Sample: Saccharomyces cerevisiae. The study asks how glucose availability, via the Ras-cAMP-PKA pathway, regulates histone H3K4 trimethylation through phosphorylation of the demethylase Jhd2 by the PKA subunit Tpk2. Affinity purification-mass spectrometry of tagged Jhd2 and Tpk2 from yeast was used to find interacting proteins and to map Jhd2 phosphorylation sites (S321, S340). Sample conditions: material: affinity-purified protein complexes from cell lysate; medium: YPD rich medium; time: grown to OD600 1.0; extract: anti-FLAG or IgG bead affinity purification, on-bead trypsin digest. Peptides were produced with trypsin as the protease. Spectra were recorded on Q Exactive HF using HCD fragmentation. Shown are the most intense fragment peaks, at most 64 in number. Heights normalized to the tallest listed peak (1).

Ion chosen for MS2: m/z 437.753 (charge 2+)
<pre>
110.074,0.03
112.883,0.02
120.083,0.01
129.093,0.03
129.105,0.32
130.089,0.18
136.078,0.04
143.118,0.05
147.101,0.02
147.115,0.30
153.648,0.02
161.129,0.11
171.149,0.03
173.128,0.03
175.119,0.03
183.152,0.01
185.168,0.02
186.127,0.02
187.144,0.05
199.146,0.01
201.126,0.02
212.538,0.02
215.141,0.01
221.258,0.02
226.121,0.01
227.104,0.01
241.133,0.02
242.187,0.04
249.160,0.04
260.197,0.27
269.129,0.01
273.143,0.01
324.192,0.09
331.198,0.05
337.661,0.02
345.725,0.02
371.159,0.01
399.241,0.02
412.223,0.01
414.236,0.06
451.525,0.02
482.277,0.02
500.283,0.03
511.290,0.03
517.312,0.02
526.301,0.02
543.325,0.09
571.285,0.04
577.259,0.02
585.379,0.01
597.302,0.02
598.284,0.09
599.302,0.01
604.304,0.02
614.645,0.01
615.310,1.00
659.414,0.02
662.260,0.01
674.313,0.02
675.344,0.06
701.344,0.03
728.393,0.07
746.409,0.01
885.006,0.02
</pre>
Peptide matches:
  RLTEDIK, weak, 45%
  REITDIK, very weak, 15%
The evidence is split between these peptides.
Interpreted peaks (first sequence):
147.115: y1
260.197: y2
500.283: b4
615.310: b5
728.393: b6
130.089: y1-NH3
242.187: y2-H2O
482.277: b4-H2O
597.302: b5-H2O
598.284: b5-NH3
187.144: int(LT-CO)
215.141: int(LT)